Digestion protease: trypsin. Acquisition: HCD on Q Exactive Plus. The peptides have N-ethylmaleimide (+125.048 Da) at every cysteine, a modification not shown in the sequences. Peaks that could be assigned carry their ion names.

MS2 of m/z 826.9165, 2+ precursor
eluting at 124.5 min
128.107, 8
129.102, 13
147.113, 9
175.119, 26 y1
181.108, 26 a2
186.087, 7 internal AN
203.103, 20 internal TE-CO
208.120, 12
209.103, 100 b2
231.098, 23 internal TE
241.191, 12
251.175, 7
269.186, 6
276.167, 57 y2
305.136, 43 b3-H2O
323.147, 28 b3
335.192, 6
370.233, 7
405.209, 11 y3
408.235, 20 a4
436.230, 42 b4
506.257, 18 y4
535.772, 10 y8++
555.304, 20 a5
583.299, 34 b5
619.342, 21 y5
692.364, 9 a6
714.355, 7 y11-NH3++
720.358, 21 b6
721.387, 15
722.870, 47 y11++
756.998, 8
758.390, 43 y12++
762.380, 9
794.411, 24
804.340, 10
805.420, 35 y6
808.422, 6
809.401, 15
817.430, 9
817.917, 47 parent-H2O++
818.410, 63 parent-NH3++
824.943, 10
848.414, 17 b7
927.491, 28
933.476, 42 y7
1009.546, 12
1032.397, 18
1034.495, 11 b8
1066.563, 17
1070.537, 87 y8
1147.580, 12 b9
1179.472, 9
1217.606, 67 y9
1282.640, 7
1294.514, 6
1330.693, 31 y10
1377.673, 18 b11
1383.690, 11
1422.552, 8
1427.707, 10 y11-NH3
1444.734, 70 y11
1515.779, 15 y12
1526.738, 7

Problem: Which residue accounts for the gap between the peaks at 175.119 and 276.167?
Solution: A difference of 101.048 is observed; it matches threonine (T), residue mass 101.048.

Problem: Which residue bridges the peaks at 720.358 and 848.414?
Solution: The gap comes to 128.056. The residue that fits is glutamine (Q), residue mass 128.059.

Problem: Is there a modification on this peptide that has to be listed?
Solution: No, none.

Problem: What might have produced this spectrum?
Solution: HANLFHQWLTETR, 99%

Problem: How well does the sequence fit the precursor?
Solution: m/z (calc) = 826.9182; error = -2.1 ppm.

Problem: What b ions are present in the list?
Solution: b2, b3, b4, b5, b6, b7, b8, b9 and b11.